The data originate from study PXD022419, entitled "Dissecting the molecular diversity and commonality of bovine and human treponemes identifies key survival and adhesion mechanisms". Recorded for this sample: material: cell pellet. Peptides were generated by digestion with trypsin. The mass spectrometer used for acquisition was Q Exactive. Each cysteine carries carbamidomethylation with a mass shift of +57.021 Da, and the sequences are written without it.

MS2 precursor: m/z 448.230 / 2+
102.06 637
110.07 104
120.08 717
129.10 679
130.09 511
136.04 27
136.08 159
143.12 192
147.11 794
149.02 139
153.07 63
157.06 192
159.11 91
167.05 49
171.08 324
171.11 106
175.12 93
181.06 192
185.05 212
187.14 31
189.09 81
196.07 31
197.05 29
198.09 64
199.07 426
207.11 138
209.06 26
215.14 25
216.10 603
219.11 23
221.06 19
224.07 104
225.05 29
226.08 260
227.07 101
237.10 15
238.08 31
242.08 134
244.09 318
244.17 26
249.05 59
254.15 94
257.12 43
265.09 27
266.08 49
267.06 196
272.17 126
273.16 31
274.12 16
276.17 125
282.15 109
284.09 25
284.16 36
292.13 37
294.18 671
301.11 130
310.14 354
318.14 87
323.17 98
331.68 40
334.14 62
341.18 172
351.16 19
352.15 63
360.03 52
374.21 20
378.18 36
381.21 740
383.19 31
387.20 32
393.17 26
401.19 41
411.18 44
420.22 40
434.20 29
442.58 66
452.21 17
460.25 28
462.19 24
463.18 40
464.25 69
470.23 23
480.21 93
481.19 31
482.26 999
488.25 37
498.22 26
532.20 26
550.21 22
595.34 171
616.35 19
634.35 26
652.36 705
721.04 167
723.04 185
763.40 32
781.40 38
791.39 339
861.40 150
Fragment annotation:
  482.26 y4
  147.11 y1
  381.21 y3
  120.08 imm F
  652.36 y6
  129.10 y1-H2O
  294.18 y2
  102.06 imm E
  216.10 a2
  130.09 y1-NH3
  171.08 int TS-H2O
  244.09 b2
  226.08 b2-H2O
  143.12 int GI-CO
  595.34 y5
  301.11 b3
  276.17 y2-H2O
  171.11 int GI
  227.07 b2-NH3
  189.09 int TS
  464.25 y4-H2O
  781.40 y7
  763.40 y7-H2O
  187.14 int IT-CO
  634.35 y6-H2O
  284.09 b3-NH3
  215.14 int IT
Plausible peptides:
* NEGITSFK, 0.99
Modified residues: none | Share of listed intensity explained: 61% | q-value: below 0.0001